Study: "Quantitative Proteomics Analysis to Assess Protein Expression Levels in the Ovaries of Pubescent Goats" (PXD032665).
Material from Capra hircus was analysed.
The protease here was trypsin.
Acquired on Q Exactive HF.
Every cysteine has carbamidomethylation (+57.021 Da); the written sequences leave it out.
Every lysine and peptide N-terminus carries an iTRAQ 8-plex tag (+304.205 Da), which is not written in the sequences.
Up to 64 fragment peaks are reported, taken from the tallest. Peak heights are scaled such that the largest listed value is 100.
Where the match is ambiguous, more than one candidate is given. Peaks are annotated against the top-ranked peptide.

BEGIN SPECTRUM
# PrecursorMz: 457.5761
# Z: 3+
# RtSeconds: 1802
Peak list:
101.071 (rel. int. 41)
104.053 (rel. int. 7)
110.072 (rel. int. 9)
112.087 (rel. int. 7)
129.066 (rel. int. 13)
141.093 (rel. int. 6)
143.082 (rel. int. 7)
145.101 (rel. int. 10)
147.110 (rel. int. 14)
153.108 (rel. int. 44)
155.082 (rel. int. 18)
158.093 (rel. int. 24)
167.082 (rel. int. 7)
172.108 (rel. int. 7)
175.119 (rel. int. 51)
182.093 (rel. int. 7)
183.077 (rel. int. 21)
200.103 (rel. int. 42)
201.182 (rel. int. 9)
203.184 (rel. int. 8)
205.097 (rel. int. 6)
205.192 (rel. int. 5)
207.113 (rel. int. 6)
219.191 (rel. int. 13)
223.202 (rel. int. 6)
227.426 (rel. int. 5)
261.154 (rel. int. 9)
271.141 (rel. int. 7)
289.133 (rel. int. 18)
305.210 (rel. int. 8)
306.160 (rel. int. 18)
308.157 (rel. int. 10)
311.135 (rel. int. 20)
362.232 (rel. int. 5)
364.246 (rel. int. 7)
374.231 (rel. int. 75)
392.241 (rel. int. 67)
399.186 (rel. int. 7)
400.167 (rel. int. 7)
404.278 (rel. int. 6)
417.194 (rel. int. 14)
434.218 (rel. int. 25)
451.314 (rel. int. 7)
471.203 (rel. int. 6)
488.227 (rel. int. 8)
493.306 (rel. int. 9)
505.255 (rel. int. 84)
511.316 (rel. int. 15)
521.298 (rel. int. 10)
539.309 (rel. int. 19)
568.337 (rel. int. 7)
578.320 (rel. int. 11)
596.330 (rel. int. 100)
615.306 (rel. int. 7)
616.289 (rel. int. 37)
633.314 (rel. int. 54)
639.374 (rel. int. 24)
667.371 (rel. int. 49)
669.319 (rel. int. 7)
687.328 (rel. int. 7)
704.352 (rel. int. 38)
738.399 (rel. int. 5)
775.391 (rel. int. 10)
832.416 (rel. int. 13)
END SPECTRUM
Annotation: [(175.119, "y1"), (306.160, "y2"), (434.218, "y3"), (505.255, "y4"), (633.314, "y5"), (704.352, "y6"), (775.391, "y7"), (832.416, "y8"), (392.241, "b1"), (539.309, "b2"), (596.330, "b3"), (667.371, "b4"), (738.399, "b5"), (158.093, "y1-NH3"), (289.133, "y2-NH3"), (417.194, "y3-NH3"), (488.227, "y4-NH3"), (616.289, "y5-NH3"), (687.328, "y6-NH3"), (521.298, "b2-H2O"), (578.320, "b3-H2O"), (364.246, "a1"), (511.316, "a2"), (568.337, "a3"), (639.374, "a4"), (129.066, "int. GA"), (143.082, "int. AA"), (172.108, "int. AQ-CO"), (200.103, "int. AQ"), (205.097, "int. FG"), (271.141, "int. AAQ"), (101.071, "Q immonium"), (104.053, "M immonium"), (112.087, "R-NH3 immonium"), (305.210, "cleaved tag")]
Possible peptides: {"SFGAAQAQMR": "very high, 99%"}
Calculated monoisotopic mass: 1369.7079 Da
Precursor mass error: -1.1 ppm
Explained intensity: 70%
Protein: Protein PML (PML, A0A8C2P6G4)
Measured neutral mass: 1369.706 Da
Order taken from the database: none